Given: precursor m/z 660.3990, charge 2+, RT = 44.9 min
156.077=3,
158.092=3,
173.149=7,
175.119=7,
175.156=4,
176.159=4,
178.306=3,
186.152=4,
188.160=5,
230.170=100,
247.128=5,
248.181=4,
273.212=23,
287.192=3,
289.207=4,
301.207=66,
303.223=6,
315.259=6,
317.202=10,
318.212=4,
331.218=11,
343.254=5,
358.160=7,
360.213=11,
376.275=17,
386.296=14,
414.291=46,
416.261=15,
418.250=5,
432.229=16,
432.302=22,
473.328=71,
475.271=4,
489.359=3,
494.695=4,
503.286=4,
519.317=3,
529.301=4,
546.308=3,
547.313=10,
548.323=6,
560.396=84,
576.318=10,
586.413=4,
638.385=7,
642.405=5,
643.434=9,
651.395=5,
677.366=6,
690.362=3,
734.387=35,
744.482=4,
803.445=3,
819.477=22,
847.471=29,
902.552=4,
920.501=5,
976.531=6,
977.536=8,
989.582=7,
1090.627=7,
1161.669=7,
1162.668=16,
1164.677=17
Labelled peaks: 230.170 = intact tag, 303.223 = a1, 331.218 = b1, 376.275 = y1, 418.250 = b2, 473.328 = y2, 475.271 = b3, 548.323 = a4, 576.318 = b4, 586.413 = y3, 643.434 = y4, 651.395 = precursor-H2O^2+, 677.366 = b5, 734.387 = b6, 744.482 = y5, 819.477 = a7, 847.471 = b7, 902.552 = y7, 989.582 = y8
What it could be:
1. (tmt)-TSGTTGLPK(tmt) - 99%
Theoretical neutral mass: 1318.7862 Da; Explained intensity: 41%; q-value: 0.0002; Cleavage: one end was not made by the enzyme

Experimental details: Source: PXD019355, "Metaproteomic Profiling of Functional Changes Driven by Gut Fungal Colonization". The sample derives from Mus musculus. Sample details: material: jejunal tissue. The digest was prepared with trypsin. Instrument: Orbitrap Fusion Lumos, HCD.